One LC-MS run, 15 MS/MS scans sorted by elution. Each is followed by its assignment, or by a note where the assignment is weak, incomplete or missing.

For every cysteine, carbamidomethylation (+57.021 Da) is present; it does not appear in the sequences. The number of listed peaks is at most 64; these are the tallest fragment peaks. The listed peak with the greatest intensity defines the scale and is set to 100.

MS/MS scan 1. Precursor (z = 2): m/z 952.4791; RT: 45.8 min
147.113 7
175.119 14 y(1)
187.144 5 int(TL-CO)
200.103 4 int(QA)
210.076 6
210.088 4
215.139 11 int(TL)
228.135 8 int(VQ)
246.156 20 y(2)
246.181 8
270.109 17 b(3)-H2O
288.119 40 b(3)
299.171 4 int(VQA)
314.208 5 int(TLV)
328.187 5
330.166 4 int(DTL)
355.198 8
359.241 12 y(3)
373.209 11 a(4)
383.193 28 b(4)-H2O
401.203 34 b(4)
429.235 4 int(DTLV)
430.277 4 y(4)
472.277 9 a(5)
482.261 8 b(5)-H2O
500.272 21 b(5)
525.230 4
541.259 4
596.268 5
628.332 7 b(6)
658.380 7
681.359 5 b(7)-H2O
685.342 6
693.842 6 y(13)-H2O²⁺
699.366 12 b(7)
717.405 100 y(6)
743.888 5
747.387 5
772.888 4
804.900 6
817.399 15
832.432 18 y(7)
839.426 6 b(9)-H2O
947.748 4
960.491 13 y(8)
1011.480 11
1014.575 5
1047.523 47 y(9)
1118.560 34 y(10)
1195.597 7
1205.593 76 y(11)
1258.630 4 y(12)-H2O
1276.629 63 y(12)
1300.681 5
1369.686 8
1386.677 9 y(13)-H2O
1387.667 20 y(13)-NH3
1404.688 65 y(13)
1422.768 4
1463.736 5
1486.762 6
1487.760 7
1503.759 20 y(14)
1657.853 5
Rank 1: ADTLVQASASQDPW(+3.99)AIAR (high, 90%)
Mods: oxidation to kynurenine on W14
From protein: ABC transporter (frcB, Q0K137)
Protein positions: 269-286

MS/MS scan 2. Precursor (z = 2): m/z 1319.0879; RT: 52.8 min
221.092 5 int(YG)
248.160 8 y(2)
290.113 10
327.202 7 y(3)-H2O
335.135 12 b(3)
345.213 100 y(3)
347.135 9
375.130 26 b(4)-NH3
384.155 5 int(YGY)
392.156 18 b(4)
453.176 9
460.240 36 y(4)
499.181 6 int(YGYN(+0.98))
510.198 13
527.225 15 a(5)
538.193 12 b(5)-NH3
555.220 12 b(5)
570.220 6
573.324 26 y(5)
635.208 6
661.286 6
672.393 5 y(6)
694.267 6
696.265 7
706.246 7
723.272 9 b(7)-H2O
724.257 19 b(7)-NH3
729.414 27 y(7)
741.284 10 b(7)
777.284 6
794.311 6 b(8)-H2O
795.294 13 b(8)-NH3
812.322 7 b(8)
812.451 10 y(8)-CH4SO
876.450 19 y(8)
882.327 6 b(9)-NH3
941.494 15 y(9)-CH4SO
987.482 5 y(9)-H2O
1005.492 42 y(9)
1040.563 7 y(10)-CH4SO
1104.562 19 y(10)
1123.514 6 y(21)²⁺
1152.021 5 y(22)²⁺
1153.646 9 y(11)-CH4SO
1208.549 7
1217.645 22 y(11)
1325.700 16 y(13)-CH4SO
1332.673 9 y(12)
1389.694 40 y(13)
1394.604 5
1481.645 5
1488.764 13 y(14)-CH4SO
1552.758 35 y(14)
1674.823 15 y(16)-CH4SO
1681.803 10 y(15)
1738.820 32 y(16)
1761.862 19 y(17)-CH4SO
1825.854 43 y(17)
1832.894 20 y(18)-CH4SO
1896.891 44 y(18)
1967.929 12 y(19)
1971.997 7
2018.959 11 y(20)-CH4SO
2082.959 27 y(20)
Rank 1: GNYGYN(+0.98)AASGEYGDLVEM(+15.99)GVLDPTK (very high, 98%)
Mods: deamidation on N6 and oxidation on M18
From protein: Chaperonin GroEL (groEL, Q0KDR7)
Protein positions: 474-498

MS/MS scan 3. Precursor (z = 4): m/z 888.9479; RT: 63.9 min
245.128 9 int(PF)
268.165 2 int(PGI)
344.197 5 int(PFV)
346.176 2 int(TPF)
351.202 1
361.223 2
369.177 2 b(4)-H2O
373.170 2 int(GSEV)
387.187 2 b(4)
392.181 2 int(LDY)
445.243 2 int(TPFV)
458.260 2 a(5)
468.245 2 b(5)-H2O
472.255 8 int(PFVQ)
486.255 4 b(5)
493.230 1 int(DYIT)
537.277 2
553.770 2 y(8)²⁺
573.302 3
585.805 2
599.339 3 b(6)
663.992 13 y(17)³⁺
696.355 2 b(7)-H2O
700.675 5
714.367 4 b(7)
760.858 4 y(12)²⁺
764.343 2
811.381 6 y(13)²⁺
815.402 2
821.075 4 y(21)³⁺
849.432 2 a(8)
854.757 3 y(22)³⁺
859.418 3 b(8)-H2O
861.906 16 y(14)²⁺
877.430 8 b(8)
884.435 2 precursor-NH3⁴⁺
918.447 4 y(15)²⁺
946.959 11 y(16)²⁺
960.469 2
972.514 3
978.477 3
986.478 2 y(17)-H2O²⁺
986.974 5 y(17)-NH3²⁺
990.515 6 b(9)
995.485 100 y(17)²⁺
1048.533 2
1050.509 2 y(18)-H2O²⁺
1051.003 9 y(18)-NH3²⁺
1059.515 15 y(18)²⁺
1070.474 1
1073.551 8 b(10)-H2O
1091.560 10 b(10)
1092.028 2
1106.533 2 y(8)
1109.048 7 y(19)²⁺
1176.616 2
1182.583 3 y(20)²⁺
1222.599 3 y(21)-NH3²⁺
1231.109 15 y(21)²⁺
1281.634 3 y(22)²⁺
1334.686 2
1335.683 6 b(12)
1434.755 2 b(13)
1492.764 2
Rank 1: LGSEVLDYITPFVQPGITTGEIDRLCHAYMR isolated at M+1 (very high, 99%)
Mods: only the fixed ones
From protein: Methionine aminopeptidase (map, Q0KA15)
Protein positions: 20-50

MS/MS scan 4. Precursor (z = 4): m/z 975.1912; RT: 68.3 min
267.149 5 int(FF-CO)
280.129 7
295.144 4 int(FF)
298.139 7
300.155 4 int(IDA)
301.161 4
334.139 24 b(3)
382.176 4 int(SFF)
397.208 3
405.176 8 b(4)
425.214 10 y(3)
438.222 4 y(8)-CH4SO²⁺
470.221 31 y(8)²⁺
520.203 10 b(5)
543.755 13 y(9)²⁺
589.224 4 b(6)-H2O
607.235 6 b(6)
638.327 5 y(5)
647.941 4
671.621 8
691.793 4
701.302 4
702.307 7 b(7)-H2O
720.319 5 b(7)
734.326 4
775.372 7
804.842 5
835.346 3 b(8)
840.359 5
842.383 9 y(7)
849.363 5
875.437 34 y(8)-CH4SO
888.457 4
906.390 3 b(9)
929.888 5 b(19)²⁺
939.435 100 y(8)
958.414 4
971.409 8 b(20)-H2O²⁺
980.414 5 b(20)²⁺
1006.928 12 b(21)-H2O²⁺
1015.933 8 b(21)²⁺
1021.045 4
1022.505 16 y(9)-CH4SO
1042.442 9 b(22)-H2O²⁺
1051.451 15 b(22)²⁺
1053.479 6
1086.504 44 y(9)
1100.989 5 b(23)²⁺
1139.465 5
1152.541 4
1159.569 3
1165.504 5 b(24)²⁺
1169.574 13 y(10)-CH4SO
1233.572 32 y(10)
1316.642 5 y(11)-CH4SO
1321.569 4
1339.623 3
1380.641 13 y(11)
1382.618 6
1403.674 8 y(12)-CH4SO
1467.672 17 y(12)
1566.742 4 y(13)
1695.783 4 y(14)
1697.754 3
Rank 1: ADFADSIDAN(+0.98)AVHGSDAAETAAVEVSFFFPGM(+15.99)NVYSR isolated at M+2 (high, 90%)
Mods: deamidation on N10 and oxidation on M32
From protein: Nucleoside diphosphate kinase (ndk, Q0K958)
Protein positions: 105-141

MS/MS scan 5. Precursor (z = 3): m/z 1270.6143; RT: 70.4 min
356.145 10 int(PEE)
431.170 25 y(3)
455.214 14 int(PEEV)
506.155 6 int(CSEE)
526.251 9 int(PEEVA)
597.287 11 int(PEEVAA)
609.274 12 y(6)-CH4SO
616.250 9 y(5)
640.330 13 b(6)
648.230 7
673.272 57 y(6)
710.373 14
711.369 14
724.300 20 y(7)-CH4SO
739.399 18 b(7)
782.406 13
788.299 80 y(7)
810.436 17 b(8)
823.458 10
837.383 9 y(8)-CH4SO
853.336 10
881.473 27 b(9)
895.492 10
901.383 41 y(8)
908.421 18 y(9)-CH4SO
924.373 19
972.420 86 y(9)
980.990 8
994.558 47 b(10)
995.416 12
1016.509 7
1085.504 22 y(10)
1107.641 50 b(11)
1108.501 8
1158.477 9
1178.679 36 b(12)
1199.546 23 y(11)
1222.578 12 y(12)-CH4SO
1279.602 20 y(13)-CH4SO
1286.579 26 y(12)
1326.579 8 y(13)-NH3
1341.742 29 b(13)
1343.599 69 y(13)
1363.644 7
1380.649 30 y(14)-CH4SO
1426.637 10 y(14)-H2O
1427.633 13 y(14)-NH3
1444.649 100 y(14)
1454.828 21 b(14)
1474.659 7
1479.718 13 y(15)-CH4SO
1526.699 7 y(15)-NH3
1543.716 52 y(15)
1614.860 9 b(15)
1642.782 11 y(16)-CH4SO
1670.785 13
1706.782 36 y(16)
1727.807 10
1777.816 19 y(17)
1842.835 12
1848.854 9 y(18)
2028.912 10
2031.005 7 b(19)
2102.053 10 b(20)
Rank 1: VGKPEEVAALIAYLCSEEAAYVTGSNIAIN(+0.98)GGQHM(+15.99)Q isolated at M+2 (high, 90%)
Mods: deamidation on N30 and oxidation on M35

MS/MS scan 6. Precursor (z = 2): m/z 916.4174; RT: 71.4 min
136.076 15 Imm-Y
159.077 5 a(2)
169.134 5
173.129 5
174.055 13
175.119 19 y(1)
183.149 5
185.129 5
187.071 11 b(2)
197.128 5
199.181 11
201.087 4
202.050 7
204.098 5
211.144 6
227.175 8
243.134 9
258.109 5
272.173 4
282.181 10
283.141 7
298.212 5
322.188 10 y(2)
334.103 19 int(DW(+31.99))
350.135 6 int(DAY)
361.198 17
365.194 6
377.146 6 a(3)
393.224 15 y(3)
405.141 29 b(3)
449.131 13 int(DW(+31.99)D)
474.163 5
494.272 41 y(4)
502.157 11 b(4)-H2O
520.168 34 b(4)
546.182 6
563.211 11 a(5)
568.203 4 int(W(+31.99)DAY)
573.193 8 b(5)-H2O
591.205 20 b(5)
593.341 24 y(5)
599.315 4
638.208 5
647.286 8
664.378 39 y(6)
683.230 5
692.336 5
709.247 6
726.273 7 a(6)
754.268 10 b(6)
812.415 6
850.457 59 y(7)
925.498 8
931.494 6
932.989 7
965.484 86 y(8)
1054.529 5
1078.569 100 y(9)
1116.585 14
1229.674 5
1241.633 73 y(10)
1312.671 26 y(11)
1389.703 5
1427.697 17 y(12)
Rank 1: ADW(+31.99)DAYLDWAVTAFR (high, 90%)
Mods: dioxidation on W3
From protein: 5-methyltetrahydropteroyltriglutamate--homocysteine methyltransferase (metE, Q0K0V6)
Protein positions: 613-627

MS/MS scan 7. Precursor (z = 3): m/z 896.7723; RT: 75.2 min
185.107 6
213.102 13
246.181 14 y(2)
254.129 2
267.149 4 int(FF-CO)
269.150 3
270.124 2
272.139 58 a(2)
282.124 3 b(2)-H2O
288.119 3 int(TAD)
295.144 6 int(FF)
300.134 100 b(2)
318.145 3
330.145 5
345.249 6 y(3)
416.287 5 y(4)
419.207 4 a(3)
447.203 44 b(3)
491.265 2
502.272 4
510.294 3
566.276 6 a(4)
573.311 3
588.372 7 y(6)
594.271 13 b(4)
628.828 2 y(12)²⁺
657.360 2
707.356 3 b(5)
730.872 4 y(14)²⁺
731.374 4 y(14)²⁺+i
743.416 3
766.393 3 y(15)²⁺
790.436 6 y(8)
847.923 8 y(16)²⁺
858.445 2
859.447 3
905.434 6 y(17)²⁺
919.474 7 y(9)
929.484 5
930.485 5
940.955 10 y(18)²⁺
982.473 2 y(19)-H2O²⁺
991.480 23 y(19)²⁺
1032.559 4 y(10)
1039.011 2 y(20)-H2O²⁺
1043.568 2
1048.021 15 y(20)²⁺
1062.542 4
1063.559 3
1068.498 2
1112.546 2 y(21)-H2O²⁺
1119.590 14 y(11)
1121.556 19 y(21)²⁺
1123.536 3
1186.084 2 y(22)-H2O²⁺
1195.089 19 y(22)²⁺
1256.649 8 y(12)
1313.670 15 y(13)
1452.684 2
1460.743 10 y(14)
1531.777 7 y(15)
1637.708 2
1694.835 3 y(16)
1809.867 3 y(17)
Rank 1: (+26.02)-SWFFLTADYAFGHSLESDTAAVVK (high, 85%)
Mods: an acetaldehyde adduct on the N-terminus
From protein: ABC transporter substrate-binding protein (H16_A3660, Q0K5K4)
Protein positions: 168-191

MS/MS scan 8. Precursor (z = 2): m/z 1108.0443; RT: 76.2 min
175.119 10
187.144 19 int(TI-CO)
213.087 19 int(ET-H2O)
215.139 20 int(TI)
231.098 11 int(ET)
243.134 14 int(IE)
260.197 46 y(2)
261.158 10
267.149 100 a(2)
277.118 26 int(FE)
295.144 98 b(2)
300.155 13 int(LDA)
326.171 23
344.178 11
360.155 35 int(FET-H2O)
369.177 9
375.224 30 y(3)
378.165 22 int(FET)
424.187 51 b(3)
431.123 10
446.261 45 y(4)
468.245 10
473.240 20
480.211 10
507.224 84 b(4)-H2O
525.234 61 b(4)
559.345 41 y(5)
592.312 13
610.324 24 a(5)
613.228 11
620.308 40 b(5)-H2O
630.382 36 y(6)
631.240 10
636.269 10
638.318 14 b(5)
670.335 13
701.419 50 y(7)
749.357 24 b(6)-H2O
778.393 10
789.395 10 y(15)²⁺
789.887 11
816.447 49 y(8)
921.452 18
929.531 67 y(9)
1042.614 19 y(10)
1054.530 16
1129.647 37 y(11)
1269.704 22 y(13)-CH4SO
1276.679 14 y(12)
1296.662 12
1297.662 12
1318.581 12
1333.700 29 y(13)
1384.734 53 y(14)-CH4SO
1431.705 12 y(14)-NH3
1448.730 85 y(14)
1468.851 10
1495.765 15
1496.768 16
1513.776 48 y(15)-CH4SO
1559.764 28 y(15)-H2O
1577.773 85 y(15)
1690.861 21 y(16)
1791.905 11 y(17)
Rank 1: FFETIEN(+0.98)GM(+15.99)SILDAALADLK (very high, 99%)
Mods: deamidation on N7 and oxidation on M9
From protein: Alanine--tRNA ligase (alaS, Q0K823)
Protein positions: 363-382

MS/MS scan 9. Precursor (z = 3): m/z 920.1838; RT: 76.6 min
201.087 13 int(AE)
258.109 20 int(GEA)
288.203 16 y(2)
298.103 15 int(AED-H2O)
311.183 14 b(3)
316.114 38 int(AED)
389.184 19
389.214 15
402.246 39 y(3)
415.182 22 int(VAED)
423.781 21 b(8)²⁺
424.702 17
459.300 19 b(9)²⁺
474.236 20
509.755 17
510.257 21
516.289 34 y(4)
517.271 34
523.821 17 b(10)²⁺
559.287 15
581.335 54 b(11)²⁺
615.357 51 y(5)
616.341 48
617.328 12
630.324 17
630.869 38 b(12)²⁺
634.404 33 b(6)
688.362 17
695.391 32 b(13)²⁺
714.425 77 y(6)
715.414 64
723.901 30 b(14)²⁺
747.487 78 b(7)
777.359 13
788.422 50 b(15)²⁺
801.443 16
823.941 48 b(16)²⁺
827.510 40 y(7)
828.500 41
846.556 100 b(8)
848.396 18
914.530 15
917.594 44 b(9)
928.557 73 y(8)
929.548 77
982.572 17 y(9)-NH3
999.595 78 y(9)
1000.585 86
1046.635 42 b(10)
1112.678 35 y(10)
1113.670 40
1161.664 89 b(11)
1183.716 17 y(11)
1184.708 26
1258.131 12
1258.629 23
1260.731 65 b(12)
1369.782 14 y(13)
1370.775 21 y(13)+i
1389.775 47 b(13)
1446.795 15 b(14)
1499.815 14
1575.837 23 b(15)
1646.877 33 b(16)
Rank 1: (+26.02)-AGRPLLIVAEDVEGEALATLVVNNIR (low, 45%)

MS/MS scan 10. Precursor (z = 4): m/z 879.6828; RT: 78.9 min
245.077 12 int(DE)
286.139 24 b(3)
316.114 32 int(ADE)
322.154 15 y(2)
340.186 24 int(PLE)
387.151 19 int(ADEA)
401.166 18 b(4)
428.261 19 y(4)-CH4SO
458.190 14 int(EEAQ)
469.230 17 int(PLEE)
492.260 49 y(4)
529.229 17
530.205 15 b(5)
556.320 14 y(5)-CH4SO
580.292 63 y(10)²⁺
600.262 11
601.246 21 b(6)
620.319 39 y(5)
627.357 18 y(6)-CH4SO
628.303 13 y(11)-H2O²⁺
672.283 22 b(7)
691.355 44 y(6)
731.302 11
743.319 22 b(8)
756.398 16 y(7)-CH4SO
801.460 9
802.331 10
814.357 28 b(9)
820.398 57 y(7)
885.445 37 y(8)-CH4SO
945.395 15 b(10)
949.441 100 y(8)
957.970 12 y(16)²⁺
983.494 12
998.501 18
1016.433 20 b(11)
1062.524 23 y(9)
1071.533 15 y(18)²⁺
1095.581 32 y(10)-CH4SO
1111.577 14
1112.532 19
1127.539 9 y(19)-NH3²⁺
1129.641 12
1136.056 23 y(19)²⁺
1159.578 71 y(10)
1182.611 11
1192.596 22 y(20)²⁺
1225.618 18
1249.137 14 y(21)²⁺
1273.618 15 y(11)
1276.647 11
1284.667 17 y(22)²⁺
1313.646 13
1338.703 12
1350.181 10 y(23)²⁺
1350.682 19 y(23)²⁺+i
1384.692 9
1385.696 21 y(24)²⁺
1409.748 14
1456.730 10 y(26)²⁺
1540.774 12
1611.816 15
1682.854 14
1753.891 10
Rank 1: DVADEAAAAMALIENIQREDLNPLEEAQGIM(+15.99)R isolated at M+3 (very high, 99%)
Mods: oxidation on M31
From protein: Chromosome partitioning protein ParB (parB4, Q0K5L9)
Protein positions: 110-141

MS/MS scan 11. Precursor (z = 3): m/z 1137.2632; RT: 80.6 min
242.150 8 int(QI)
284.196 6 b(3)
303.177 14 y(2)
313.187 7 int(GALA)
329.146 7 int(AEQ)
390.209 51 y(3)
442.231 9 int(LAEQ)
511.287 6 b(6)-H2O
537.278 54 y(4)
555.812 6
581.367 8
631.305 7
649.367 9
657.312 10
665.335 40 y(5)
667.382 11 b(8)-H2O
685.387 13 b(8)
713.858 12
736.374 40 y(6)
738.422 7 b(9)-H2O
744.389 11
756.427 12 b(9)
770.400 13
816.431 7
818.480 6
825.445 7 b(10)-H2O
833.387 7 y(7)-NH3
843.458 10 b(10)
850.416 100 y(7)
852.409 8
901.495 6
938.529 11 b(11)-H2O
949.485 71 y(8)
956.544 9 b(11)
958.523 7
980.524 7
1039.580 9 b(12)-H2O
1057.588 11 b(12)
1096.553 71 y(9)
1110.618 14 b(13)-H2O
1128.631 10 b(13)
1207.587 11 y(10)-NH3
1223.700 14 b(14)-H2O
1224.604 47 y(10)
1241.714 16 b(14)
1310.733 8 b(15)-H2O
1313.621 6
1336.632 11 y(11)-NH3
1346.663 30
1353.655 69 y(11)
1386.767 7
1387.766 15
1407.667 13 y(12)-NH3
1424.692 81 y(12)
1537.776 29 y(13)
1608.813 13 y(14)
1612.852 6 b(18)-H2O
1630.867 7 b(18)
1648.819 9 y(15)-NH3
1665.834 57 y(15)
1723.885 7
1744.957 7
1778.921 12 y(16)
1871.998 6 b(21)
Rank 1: GLLGSTGVASLTALSSSQIGALAEQFVNAQFSQR isolated at M+1 (very high, 99%)
Mods: none
From protein: Peptidase (H16_A3007, Q0K7D9)
Protein positions: 152-185

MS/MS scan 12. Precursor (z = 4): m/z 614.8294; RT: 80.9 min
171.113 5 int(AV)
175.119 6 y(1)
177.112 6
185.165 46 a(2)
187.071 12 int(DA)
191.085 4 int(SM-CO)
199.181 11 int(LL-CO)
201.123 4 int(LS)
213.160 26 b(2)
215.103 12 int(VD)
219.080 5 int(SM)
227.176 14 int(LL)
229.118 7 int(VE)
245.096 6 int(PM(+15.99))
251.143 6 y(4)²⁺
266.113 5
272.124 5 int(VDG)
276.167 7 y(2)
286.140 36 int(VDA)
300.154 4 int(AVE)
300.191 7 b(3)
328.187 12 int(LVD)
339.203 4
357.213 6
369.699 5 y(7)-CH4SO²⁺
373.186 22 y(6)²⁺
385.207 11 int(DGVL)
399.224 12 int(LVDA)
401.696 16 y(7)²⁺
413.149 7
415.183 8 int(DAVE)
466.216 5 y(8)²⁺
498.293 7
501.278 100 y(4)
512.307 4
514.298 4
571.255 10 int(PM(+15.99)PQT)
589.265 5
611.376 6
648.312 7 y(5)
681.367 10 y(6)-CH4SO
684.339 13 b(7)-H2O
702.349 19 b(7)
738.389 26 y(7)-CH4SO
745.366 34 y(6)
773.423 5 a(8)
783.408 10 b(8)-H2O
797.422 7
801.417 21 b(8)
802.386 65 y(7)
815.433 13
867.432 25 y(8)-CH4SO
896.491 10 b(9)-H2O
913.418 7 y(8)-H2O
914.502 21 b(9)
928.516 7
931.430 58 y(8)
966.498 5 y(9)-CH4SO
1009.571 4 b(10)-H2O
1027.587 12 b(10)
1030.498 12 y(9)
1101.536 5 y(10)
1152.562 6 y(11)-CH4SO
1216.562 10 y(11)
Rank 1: VLSMVDGVLLLVDAVEGPM(+15.99)PQTR isolated at M+1 (very high, 99%)
Mods: oxidation on M19
From protein: Large ribosomal subunit assembly factor BipA (typA, Q0K9D1)
Protein positions: 88-110

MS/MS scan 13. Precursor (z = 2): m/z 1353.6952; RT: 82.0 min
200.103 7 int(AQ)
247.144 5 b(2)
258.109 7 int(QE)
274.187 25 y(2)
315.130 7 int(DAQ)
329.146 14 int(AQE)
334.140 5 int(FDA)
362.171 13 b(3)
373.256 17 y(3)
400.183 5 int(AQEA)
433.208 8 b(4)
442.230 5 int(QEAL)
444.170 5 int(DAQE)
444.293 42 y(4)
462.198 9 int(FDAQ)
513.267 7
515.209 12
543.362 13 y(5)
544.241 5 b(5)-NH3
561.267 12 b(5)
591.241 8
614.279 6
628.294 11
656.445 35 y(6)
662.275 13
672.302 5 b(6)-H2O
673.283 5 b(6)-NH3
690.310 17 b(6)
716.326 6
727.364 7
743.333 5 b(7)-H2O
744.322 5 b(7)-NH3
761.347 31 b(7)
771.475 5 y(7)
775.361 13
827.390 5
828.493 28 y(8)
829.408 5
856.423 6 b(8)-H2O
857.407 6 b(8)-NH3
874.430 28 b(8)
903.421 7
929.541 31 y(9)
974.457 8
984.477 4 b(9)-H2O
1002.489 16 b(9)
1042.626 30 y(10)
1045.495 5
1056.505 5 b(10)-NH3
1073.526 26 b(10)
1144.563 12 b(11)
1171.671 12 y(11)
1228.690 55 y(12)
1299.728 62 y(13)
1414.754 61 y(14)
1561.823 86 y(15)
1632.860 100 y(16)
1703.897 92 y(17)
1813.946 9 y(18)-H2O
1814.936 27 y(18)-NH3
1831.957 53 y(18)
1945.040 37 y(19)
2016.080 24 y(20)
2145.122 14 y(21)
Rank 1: VFDAQEALQAAFDAGELTGDLVAVVR isolated at M+1 (very high, 99%)
Mods: none
From protein: Phosphogluconate dehydratase (edd1, Q0KCF2)
Protein positions: 454-479

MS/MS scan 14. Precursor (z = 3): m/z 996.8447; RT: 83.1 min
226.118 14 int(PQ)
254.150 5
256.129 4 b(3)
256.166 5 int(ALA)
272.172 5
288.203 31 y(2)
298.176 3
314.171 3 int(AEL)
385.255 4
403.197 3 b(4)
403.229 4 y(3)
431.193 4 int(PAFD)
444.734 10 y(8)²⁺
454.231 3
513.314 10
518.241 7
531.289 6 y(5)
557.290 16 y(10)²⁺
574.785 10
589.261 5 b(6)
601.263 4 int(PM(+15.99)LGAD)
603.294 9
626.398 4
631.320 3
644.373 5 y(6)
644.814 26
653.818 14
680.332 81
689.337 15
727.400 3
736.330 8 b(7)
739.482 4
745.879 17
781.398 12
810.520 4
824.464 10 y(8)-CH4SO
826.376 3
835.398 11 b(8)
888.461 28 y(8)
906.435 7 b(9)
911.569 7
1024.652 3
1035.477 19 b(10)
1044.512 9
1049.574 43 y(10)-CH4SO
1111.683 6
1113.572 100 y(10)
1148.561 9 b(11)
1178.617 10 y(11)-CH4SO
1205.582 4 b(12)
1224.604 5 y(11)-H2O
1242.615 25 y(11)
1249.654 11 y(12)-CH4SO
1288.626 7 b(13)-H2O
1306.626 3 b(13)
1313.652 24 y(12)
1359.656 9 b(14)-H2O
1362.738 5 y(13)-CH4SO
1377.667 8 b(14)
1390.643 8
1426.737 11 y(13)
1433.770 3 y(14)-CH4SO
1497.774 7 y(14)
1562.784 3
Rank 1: SPAFDAFVAELGTALALAEPQPM(+15.99)LGADIR isolated at M+1 (high, 90%); alternatively PSAFDAFVAELGTALALAEPQPM(+15.99)LGADIR isolated at M+1 (very low, 10%)
Mods: oxidation on M23
From protein: Aldehyde dehydrogenase (NADP(+)) (H16_B0322, Q0K4F2)
Protein positions: 311-339

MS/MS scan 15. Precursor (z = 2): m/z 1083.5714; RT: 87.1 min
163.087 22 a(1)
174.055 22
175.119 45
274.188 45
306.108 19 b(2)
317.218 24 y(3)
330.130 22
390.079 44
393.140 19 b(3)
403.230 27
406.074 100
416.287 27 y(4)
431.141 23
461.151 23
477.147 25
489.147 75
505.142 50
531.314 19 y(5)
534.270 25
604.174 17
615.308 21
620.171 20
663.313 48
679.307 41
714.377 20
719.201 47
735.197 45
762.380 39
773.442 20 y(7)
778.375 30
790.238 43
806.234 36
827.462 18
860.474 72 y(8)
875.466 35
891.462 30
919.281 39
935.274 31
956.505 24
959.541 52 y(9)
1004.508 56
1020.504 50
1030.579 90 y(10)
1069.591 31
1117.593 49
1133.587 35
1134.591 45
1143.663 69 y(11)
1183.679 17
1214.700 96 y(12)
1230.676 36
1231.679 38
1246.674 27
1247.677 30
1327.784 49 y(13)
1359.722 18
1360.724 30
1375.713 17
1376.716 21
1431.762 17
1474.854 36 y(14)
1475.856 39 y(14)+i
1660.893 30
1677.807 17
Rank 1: W(+3.99)DSLGEFLALAVSLEDVGIK (high, 90%)
Mods: oxidation to kynurenine on W1
From protein: Isocitrate dehydrogenase [NADP] (icd2, Q0JZW1)
Protein positions: 604-623

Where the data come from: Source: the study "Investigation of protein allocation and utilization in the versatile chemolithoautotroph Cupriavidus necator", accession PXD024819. The sample was sourced from Cupriavidus necator H16. Sample conditions: strain: H16 (DSM 428); genome: GCA_000009285.2; material: whole cells; setting: chemostat steady state; medium: minimal medium, ammonium limitation (fructose carbon source); dilution rate: 0.25 per hour. Digest: trypsin. Instrument used: Q Exactive HF. Fragmentation used: HCD.